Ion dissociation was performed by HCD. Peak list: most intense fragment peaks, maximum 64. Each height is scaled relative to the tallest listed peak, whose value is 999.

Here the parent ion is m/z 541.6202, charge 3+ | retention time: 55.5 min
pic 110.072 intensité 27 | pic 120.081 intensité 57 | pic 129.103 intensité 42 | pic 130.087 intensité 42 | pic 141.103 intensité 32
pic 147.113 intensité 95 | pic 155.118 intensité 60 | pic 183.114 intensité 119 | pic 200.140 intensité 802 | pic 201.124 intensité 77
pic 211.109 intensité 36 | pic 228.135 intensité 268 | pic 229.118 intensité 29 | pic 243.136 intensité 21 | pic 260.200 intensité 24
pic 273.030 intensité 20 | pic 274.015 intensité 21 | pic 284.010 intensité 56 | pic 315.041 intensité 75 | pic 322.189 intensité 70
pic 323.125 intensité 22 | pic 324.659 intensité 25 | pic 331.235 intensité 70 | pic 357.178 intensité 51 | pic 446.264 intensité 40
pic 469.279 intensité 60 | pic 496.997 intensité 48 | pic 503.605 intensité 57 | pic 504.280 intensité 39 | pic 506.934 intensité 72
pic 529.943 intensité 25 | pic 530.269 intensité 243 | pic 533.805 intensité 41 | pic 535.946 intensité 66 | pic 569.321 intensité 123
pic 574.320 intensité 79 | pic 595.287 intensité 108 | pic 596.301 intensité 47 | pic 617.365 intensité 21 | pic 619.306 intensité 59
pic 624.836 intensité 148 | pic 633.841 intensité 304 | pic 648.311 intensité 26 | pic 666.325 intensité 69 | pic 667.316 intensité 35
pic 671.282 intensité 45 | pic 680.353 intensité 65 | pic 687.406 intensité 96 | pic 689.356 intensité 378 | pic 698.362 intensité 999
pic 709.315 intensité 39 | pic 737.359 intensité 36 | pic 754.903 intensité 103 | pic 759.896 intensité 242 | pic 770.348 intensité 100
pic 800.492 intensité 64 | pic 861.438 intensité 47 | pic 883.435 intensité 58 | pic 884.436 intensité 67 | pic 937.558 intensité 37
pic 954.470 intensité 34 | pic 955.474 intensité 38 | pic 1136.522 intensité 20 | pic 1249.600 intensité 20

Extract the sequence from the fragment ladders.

With a charge of 3+, the precursor at m/z 541.6202 amounts to 1621.839 Da as a neutral molecule.

y series, reading in from the C-terminus, initial value water plus a proton (19.018):
y1 147.113: +128.095 = K
y2 260.200: +113.087 = L/I
y3 331.235: +71.035 = A
y4 446.264: +115.029 = D
y5 574.320: +128.056 = Q
y6 687.406: +113.086 = L/I
y7 800.492: +113.086 = L/I
y8 937.558: +137.066 = H
Delta mass, final y ion to intact peptide (MH+): 685.29 = an unread stretch

From the N-terminus, the b series, with one proton (1.007) as its origin:
b2 228.135: +227.128 = possibly A + R, or L/I + N, or Q + V (order not shown)
b3 357.178: +129.043 = E

b 357.178 plus y 937.558 differs from the neutral mass plus two protons by 329.12 = an unread stretch

What the steps support is <227.128>E<329.12>HLLQDALK; they leave the rest open. Read L as L or I.

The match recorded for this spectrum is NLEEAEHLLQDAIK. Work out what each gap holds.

227.128 = NL (calculated 227.127)
329.12 = EAE (calculated 329.122)
Calculated mass 1621.831 Da; observed 1621.839 Da.

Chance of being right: 0.99
Fragment matches: y1 +K = 147.11 | y2 +I = 260.20 | y3 +A = 331.24 | y4 +D = 446.26 | y5 +Q = 574.32 | y6 +L = 687.41 | y7 +L = 800.49 | y8 +H = 937.56 | y8++ = 469.28 | y9++ +E = 533.81 | y10++ +A = 569.32 | y11++ +E = 633.84 | y12++ +E = 698.36 | y13++ +L = 754.90 | y13+++ = 503.61 | b2 +NL = 228.14 | b3 +E = 357.18 | y1-H2O = 129.10 | y1-NH3 = 130.09 | y11-H2O++ = 624.84 | y12-H2O++ = 689.36 | b2-NH3 = 211.11 | a2 = 200.14 | parent-NH3+++ = 535.95 | int(LE) = 243.14 | immonium H = 110.07